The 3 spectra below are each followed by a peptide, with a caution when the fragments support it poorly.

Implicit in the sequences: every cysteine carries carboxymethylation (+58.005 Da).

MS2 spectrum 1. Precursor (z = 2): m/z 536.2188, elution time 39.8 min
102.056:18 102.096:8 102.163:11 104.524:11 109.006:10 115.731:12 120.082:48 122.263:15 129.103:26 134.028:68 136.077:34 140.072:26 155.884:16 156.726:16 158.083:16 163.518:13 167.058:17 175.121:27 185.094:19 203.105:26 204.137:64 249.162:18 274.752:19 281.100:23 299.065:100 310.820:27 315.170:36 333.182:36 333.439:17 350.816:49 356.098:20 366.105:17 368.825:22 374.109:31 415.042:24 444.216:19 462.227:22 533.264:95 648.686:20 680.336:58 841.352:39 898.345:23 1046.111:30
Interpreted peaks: y(2) +GK = 204.137, y(3) +E = 333.182, y(4) +E = 462.227, y(5) +A = 533.264, y(6) +F = 680.336, y(7) +C = 841.352, y(1)-H2O = 129.103, y(3)-H2O = 315.170, y(4)-H2O = 444.216, b(3)-H2O = 374.109, a(1) = 102.056, a(2) = 203.105, imm(F) = 120.082
Rank 1: ETCFAEEGK
Estimated confidence: near certain, 99%
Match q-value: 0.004

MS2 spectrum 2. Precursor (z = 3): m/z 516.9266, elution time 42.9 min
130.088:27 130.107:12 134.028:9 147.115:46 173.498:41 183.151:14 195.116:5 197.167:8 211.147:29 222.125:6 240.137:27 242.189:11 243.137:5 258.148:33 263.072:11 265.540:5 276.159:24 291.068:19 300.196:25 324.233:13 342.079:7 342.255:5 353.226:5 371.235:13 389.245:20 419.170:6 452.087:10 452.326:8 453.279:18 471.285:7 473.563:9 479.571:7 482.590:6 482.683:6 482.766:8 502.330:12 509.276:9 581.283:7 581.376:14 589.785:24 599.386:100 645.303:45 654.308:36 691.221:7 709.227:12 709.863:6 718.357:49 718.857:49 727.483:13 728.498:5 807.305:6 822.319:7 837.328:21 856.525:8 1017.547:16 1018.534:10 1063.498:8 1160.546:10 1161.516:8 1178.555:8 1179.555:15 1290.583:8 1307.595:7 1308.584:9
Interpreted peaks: y(1) +K = 147.115, y(2) +E = 276.159, y(3) +L = 389.245, y(4) +L = 502.330, y(5) +P = 599.386, y(5) 2+ = 300.196, y(6) +K = 727.483, y(7) +E = 856.525, y(8) +C = 1017.547, y(8) 2+ = 509.276, y(9) +C = 1178.555, y(9) 2+ = 589.785, y(10) +E = 1307.595, y(10) 2+ = 654.308, y(11) 2+ +K = 718.357, b(2) +LK = 242.189, b(3) +E = 371.235, b(6) +CCE = 822.319, b(9) +KPL = 1160.546, y(1)-NH3 = 130.088, y(2)-H2O = 258.148, y(5)-H2O = 581.376, y(10)-NH3 = 1290.583, y(10)-H2O 2+ = 645.303, b(3)-H2O = 353.226, int PL-CO = 183.151, int PL = 211.147, int LE = 243.137, int EC-CO = 263.072, int EC = 291.068, int PLL = 324.233, int ECC = 452.087, int KPLL = 452.326, int PLLE = 453.279, y(11) 2+ M+1 = 718.857
Rank 1: LKECCEKPLLEK
Estimated confidence: near certain, 99%
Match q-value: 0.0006

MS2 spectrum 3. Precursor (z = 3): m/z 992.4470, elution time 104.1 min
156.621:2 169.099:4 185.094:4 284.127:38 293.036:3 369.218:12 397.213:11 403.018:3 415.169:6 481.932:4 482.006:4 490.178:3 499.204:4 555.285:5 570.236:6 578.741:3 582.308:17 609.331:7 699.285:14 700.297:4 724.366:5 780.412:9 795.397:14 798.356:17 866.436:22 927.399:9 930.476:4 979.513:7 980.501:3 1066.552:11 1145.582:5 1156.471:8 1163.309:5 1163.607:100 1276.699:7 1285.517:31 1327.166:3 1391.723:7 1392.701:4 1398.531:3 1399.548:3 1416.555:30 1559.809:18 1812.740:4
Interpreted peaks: y(5) = 609.331, y(6) +D = 724.366, y(7) +A = 795.397, y(8) +A = 866.436, y(9) +L = 979.513, y(10) +S = 1066.552, y(11) +P = 1163.607, y(11) 2+ = 582.308, y(12) +L = 1276.699, y(13) +D = 1391.723, y(15) +PA = 1559.809, y(15) 2+ = 780.412, b(4) = 499.204, b(5) +A = 570.236, b(6) +E = 699.285, b(7) +V = 798.356, b(8) +E = 927.399, b(10) +ND = 1156.471, b(10) 2+ = 578.741, b(11) +E = 1285.517, b(12) +M = 1416.555, int PA = 169.099, int PS = 185.094, int PAD = 284.127, int PSLA = 369.218, int PADL = 397.213, int MPAD = 415.169, int PSLAAD = 555.285
Rank 1: SHCIAEVENDEMPADLPSLAADFVESK
Estimated confidence: toss-up, 50%
Alternative assignments: SHCLAEVENDEMPADLPSLAADFVESK - toss-up, 50%
These differ only by I and L, which have the same mass.

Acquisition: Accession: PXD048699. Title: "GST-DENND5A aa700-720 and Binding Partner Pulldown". Origin (species): Rattus norvegicus. Proteolysis was carried out with trypsin. Data were collected on Orbitrap Fusion.